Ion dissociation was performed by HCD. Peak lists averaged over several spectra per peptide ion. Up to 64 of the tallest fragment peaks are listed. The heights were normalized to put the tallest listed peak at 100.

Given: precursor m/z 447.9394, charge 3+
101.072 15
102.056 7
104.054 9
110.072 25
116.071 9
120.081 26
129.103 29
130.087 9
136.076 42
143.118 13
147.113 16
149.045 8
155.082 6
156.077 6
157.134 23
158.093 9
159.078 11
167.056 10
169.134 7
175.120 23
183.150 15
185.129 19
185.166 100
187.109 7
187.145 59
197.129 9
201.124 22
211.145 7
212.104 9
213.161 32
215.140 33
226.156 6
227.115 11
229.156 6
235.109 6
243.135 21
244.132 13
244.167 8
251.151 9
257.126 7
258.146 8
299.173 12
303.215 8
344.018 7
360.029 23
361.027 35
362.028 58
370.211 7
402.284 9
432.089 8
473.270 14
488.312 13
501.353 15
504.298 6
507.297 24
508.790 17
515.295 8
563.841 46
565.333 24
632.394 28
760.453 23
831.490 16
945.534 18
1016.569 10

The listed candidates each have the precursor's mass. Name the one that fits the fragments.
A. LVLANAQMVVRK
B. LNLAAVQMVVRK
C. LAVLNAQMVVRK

A - LVLANAQMVVRK. Counting the matched b and y ions gives 13 for A, 6 for B and 10 for C.

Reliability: firm, 99%
Assignments: 147.113 (y1), 303.215 (y2), 402.284 (y3), 501.353 (y4), 632.394 (y5), 760.453 (y6), 831.490 (y7), 945.534 (y8), 473.270 (y8++), 1016.569 (y9), 508.790 (y9++), 565.333 (y10++), 213.161 (b2), 129.103 (y1-H2O), 130.087 (y1-NH3), 185.166 (a2), 257.126 (int. ANA), 299.173 (int. LAN), 370.211 (int. LANA), 101.072 (Q immonium), 104.054 (M immonium)